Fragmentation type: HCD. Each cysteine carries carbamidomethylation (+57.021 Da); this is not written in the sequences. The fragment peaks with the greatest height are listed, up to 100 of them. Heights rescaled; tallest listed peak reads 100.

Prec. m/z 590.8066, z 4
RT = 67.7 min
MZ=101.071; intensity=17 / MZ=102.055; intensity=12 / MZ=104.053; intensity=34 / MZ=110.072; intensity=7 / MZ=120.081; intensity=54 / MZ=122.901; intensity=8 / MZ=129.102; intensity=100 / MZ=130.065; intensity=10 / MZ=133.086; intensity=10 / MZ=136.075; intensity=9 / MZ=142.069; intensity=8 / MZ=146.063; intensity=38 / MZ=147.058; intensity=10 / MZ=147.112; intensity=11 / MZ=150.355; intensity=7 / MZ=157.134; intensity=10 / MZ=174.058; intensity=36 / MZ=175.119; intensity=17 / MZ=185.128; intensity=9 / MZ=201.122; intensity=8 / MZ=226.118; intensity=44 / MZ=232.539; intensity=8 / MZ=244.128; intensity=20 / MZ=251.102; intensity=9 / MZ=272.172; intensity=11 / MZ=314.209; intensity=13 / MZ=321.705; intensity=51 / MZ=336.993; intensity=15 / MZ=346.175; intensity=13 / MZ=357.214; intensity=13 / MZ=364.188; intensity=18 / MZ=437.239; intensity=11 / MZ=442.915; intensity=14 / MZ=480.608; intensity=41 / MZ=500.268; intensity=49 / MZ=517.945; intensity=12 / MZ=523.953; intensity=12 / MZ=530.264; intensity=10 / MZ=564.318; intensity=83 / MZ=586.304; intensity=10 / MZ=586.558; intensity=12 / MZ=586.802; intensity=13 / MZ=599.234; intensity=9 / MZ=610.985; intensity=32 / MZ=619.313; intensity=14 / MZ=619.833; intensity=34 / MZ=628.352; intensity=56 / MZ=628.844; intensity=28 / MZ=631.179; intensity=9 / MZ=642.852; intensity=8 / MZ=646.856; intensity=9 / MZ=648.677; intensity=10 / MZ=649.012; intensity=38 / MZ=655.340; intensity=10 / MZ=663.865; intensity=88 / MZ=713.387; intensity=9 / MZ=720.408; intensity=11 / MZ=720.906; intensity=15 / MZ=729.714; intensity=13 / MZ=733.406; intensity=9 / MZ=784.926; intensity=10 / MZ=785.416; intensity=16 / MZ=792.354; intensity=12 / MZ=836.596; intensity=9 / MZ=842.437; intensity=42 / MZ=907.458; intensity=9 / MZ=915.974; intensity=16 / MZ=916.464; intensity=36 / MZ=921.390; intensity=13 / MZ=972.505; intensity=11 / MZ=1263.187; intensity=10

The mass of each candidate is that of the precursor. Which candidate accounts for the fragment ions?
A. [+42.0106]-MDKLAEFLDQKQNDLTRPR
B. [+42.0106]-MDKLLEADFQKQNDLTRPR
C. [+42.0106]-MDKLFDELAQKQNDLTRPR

Choice C, [+42.0106]-MDKLFDELAQKQNDLTRPR.

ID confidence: 99%
Fragment assignments: 663.865 [y11(2+)], 564.318 [y9(2+)], 628.352 [y10(2+)], 120.081 [imm F], 321.705 [y5(2+)], 500.268 [y8(2+)], 842.437 [y14(2+)], 480.608 [y12(3+)], 146.063 [a1], 174.058 [b1], 104.053 [imm M], 619.833 [y10-NH3(2+)], 610.985 [y15(3+)], 244.128 [internal DK], 175.119 [y1], 101.071 [imm Q], 915.974 [y15(2+)], 720.906 [y12(2+) isotope], 442.915 [y11(3+)], 357.214 [internal DKL], 729.714 [y18(3+)], 921.390 [b7], 102.055 [imm E], 792.354 [b6], 586.558 [precursor-NH3(4+)], 720.408 [y12(2+)], 272.172 [y2], 972.505 [y16(2+)], 784.926 [y13(2+)], 655.340 [y11-NH3(2+)], 530.264 [b4], 648.677 [y16(3+)], 586.304 [precursor-H2O(4+)], 157.134 [internal LA-CO], 185.128 [internal LA]